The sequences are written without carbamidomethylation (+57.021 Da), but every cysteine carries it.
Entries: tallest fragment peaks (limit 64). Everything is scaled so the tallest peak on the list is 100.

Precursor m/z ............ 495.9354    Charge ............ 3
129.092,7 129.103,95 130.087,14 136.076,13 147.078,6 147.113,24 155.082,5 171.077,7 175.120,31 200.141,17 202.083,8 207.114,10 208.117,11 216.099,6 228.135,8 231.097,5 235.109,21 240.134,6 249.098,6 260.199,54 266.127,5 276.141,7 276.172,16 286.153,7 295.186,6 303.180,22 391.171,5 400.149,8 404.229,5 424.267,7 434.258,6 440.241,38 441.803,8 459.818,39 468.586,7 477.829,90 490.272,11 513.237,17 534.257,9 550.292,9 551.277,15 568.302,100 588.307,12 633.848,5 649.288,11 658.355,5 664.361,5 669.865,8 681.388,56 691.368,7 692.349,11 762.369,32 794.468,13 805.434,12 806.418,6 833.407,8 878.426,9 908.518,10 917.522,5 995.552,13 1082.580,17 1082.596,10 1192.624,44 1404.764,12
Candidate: FKQSSNLIQHQR (confident, 99%)
Modifications: none
Order not shown by the fragments: none
Ions assigned: y4 at 568.302; y5 at 681.388; y10-H2O at 1192.624; y3 at 440.241; y1 at 175.120; y2 at 303.180; y9 at 1082.580; b2 at 276.172; y4-NH3 at 551.277; y8 at 995.552; y6 at 794.468; b7 at 805.434; b6 at 692.349; parent-NH3+++ at 490.272; y7 at 908.518; y4-H2O at 550.292; y11++ at 669.865; y4-NH3++ at 276.141; y2-NH3 at 286.153; b3 at 404.229; y5-NH3 at 664.361

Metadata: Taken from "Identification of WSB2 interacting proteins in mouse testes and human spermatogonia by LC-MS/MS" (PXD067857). Species in the dataset: Homo sapiens and Mus musculus. Conditions of this sample: material: testis lysate; treatment: anti-WSB2 pull-down. Digestion enzyme: trypsin. MS/MS acquired on Orbitrap Fusion Lumos. Peaks come from MaxQuant's processed lists, in which most multiply charged fragments are given as 1+.